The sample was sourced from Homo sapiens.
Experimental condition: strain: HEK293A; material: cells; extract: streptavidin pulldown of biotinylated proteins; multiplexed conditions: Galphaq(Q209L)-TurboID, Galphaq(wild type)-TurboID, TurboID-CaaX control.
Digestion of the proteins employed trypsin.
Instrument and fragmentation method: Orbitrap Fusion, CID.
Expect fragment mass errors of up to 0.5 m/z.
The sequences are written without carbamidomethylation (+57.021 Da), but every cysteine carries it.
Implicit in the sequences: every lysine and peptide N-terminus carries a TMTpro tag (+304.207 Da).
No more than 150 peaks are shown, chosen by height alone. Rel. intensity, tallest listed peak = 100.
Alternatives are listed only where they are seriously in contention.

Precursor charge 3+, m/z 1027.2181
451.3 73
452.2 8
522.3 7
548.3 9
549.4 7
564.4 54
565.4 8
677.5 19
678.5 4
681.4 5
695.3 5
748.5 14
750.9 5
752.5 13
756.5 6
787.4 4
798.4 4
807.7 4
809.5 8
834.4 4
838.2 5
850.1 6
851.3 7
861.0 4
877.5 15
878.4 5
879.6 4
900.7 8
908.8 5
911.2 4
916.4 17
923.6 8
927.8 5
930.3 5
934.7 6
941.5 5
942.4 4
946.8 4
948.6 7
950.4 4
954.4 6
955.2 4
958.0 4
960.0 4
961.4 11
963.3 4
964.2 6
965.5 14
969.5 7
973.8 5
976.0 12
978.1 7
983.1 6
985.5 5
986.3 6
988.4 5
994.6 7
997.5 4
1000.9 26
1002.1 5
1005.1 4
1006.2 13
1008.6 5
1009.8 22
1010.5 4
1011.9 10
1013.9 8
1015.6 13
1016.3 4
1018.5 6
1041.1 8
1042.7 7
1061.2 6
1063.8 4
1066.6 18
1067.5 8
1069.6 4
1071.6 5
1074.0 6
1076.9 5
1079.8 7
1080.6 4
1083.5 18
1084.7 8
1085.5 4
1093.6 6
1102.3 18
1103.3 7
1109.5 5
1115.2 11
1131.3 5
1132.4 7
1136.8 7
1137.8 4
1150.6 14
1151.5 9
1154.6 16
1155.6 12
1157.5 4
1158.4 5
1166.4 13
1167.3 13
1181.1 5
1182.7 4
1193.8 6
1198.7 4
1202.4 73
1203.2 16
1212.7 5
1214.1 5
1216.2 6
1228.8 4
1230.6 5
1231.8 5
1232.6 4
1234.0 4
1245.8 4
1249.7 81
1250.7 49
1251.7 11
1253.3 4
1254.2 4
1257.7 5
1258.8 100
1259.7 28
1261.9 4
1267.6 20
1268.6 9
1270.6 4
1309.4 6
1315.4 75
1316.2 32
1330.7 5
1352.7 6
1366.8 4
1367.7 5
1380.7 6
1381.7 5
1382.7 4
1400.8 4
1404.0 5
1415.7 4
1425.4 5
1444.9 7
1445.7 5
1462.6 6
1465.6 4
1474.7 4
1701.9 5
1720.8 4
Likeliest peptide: N[Deamidated]AIDDGCVVPGAGAVEVAMAEALIK
Reliability: 0.65
Other candidates: none close
Measured neutral mass: 3078.632 Da
Fragment annotation:
  451.3 y1
  452.2 y1 isotope
  564.4 y2
  565.4 y2 isotope
  677.5 y3
  678.5 y3 isotope
  748.5 y4
  834.4 b5
  877.5 y5
  878.4 y5 isotope
  916.4 b16++ or y16++
  948.6 y6
  965.5 y17++ or b17++
  1000.9 b18++
  1006.2 y18-H2O++
  1015.6 y18++
  1066.6 b19++
  1102.3 b20++
  1150.6 y8
  1151.5 y8 isotope
  1166.4 b21++
  1181.1 y21++
  1202.4 b22++
  1249.7 y9
  1250.7 y9 isotope
  1258.8 b23++
  1315.4 b24++
  1330.7 y24++
  1474.7 b12
  1701.9 b15